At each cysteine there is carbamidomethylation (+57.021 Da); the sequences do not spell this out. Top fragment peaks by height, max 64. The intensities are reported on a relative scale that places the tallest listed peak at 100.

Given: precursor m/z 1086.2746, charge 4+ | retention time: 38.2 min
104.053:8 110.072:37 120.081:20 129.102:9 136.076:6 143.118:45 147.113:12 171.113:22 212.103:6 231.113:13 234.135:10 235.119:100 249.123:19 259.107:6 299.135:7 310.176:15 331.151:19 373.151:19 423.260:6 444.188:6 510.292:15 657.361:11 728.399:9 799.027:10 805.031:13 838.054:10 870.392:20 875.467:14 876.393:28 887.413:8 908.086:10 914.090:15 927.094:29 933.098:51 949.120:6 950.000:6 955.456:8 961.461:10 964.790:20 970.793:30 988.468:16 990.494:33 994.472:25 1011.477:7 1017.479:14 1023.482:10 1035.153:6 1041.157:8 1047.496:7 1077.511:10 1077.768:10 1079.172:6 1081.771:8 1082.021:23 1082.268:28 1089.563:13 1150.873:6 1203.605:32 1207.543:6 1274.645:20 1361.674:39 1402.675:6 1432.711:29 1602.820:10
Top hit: HPNSPLDEENLTQENQDRGTHVDLGLASANVDFAFSLYK
Reliability: 99%
Could also be: nothing close
Mods: none
Formula: C188H285N53O66
Bond coverage: 19 of 38
Taxon: Homo sapiens
Observed mass: 4341.069 Da
Order taken from the database: H1-P2, N3-H21
Fragment assignments:
104.053 8 unassigned
110.072 37 immonium H
120.081 20 immonium F
129.102 9 y_1-H2O
136.076 6 immonium Y
143.118 45 int(LG-CO)
147.113 12 y_1
171.113 22 int(LG)
212.103 6 int(PN)
231.113 13 unassigned
234.135 10 unassigned
235.119 100 b_2
249.123 19 unassigned
259.107 6 unassigned
299.135 7 int(PNS)
310.176 15 y_2
331.151 19 b_3-H2O
373.151 19 unassigned
423.260 6 y_3
444.188 6 unassigned
510.292 15 y_4
657.361 11 y_5
728.399 9 y_6
799.027 10 unassigned
805.031 13 b_21(3+)
838.054 10 b_22(3+)
870.392 20 unassigned
875.467 14 y_7
876.393 28 b_23(3+)
887.413 8 unassigned
908.086 10 unassigned
914.090 15 b_24(3+)
927.094 29 unassigned
933.098 51 b_25(3+)
949.120 6 unassigned
950.000 6 unassigned
955.456 8 unassigned
961.461 10 unassigned
964.790 20 unassigned
970.793 30 b_26(3+)
988.468 16 unassigned
990.494 33 y_8
994.472 25 b_27(3+)
1011.477 7 unassigned
1017.479 14 unassigned
1023.482 10 b_28(3+)
1035.153 6 unassigned
1041.157 8 unassigned
1047.496 7 unassigned
1077.511 10 unassigned
1077.768 10 unassigned
1079.172 6 unassigned
1081.771 8 precursor-H2O(4+)
1082.021 23 precursor-NH3(4+)
1082.268 28 precursor-NH3(4+) isotope
1089.563 13 y_9
1150.873 6 unassigned
1203.605 32 y_10
1207.543 6 unassigned
1274.645 20 y_11
1361.674 39 y_12
1402.675 6 unassigned
1432.711 29 y_13
1602.820 10 y_15

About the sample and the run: Sample: Homo sapiens. Experimental condition: material: blood plasma; clinical group: obesity; extract: undepleted plasma digest. Fragmentation | HCD.